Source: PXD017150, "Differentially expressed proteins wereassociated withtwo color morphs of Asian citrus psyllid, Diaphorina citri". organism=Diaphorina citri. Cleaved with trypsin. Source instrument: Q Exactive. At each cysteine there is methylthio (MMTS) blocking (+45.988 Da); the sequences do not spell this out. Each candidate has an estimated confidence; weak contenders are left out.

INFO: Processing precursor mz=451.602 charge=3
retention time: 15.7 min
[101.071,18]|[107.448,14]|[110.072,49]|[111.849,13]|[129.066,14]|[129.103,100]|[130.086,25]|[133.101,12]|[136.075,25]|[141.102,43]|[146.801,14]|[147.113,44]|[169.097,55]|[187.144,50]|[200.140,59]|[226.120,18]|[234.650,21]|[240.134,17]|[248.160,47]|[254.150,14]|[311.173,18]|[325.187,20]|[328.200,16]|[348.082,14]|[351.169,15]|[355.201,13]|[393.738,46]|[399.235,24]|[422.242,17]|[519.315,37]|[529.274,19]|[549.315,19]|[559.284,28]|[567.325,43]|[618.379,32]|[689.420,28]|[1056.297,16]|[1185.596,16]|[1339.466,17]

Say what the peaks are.
147.113 [y1] | 248.160 [y2] | 519.315 [y5] | 618.379 [y6] | 689.420 [y7] | 393.738 [y8++] | 200.140 [b2] | 328.200 [b3] | 567.325 [b6] | 129.103 [y1-H2O] | 130.086 [y1-NH3] | 311.173 [b3-NH3] | 240.134 [b5-NH3++] | 549.315 [b6-H2O] | 101.071 [imm(Q)]

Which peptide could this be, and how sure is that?
AKQPAAPAVATVTK (prob. 0.99)

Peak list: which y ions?
y1, y2, y5, y6, y7 and y8.

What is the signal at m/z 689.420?
It is y7 at m/z 689.420: the last 7 residues (AVATVTK), charge 1+.

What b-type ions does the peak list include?
b2, b3 and b6.